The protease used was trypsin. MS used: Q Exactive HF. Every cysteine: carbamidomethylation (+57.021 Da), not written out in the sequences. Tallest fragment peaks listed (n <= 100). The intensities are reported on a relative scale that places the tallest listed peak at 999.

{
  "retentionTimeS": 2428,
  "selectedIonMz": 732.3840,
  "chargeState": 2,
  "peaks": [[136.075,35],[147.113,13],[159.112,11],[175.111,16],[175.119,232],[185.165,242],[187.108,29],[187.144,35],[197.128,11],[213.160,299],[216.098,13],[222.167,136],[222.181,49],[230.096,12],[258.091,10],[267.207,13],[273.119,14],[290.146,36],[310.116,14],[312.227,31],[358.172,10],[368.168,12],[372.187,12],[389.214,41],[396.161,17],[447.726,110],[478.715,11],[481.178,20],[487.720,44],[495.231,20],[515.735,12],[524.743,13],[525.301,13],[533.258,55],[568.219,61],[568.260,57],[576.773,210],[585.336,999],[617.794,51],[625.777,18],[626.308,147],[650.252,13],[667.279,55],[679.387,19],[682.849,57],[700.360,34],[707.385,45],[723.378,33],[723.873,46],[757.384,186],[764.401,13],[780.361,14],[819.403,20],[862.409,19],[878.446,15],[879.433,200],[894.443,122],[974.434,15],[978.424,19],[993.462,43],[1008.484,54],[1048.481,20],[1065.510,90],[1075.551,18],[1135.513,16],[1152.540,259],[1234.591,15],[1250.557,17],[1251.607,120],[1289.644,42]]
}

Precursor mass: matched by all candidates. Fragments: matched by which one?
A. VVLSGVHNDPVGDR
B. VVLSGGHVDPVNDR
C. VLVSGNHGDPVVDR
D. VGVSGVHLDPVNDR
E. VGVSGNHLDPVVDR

Option: C; peptide: VLVSGNHGDPVVDR.

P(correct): 99%
Annotation: y1 175.119, y2 290.146, y3 389.214, y5 585.336, y6 700.360, y7 757.384, y8 894.443, y8(2+) 447.726, y9 1008.484, y10 1065.510, y10(2+) 533.258, y11 1152.540, y11(2+) 576.773, y12 1251.607, y12(2+) 626.308, y13(2+) 682.849, b2 213.160, b3 312.227, b7 707.385, b8 764.401, b9 879.433, b11 1075.551, b13 1289.644, y2-NH3 273.119, y3-NH3 372.187, y10-NH3 1048.481, y10-NH3(2+) 524.743, y11-NH3 1135.513, y11-NH3(2+) 568.260, y12-NH3 1234.591, y12-NH3(2+) 617.794, b9-NH3 862.409, a2 185.165, a7 679.387, prec-H2O(2+) 723.378, prec-NH3(2+) 723.873, internal VS-CO 159.112, internal VS 187.108, internal PV 197.128, internal HGD 310.116, internal VSGN 358.172, internal SGNH 396.161